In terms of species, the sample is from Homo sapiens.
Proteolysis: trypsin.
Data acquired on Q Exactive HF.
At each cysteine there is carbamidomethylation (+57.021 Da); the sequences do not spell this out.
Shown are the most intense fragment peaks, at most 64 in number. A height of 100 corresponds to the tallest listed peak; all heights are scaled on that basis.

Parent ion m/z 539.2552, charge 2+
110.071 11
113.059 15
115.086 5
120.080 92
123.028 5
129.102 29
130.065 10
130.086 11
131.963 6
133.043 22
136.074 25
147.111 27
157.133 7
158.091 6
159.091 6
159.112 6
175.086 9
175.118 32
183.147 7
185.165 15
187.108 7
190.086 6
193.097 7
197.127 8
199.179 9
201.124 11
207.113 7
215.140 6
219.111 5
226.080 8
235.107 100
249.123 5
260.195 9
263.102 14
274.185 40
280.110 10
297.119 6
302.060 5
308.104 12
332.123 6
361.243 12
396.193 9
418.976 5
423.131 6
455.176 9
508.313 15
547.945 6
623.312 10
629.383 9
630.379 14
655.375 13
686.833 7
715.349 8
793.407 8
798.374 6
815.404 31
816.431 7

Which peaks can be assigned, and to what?
147.111 -> y1 +K, 260.195 -> y2 +I, 361.243 -> y3 +T, 508.313 -> y4 +F, 655.375 -> y5 +F, 815.404 -> y6 +C, 263.102 -> b2 +DF, 423.131 -> b3 +C, 129.102 -> y1-H2O, 130.086 -> y1-NH3, 798.374 -> y6-NH3, 235.107 -> a2, 249.123 -> internal FT, 280.110 -> internal FC-CO, 308.104 -> internal FC, 120.080 -> imm(F), 133.043 -> imm(C(cam))

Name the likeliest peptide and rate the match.
1. DFCFFTIK, probability 90%

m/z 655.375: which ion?
m/z 655.375 is y5: the last 5 residues (FFTIK), charge 1+.

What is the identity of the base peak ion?
m/z 235.107 is due to a2, that is, the first 2 residues (DF), charge 1+, minus CO.